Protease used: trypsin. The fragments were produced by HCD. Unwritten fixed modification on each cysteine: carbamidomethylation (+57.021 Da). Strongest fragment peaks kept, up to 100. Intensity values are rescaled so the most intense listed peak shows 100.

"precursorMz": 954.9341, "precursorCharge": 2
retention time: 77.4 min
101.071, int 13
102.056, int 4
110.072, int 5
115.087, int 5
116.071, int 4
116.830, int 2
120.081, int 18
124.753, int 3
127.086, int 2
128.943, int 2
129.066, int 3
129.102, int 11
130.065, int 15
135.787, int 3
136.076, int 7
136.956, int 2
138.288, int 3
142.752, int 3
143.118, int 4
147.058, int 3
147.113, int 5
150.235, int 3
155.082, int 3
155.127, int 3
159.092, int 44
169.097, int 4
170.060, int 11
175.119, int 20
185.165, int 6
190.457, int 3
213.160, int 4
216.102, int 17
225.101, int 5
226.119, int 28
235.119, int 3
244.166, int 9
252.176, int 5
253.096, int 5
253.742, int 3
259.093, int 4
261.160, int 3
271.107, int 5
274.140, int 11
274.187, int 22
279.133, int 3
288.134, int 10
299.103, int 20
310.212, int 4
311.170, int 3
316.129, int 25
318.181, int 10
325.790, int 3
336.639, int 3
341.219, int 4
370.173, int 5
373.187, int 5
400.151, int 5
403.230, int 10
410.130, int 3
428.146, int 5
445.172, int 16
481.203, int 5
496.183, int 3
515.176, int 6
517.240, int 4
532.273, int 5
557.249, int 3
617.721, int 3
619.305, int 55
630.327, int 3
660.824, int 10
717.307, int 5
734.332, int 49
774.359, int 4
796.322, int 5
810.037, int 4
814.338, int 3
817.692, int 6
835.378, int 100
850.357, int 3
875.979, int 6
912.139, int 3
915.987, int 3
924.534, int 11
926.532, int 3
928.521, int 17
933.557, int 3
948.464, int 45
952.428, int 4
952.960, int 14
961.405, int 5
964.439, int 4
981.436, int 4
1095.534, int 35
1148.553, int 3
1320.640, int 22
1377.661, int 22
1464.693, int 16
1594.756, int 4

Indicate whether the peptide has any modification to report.
Yes; deamidation on N11.

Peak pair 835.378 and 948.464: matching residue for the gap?
For a gap of 113.086, the match is leucine or isoleucine (L/I), with residue mass 113.084.

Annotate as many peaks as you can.
175.119,y1
274.187,y2
403.230,y3
532.273,y4
619.305,y5
734.332,y6
835.378,y7
948.464,y8
1095.534,y9
1320.640,y11
660.824,y11²⁺
1377.661,y12
1464.693,y13
316.129,b2
445.172,b3
814.338,b7
961.405,b8
717.307,y6-NH3
796.322,b7-H2O
288.134,a2
127.086,int(GP-CO)
155.082,int(GP)
226.119,int(PQ)
259.093,int(EE)
261.160,int(FI)
370.173,int(SGPQ)
373.187,int(PQF)
101.071,immonium Q
102.056,immonium E
120.081,immonium F
159.092,immonium W

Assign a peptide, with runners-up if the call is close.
{"WEESGPQFITN(deam)SEEVR": "confident, 99%"}

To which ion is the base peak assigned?
m/z 835.378 corresponds to y7, i.e. the last 7 residues (TNSEEVR), charge 1+.

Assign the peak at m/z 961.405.
m/z 961.405, ion b8, the first 8 residues (WEESGPQF), charge 1+.

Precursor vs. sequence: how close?
Using the theoretical m/z of 954.9341, one obtains an error of 0.0 ppm.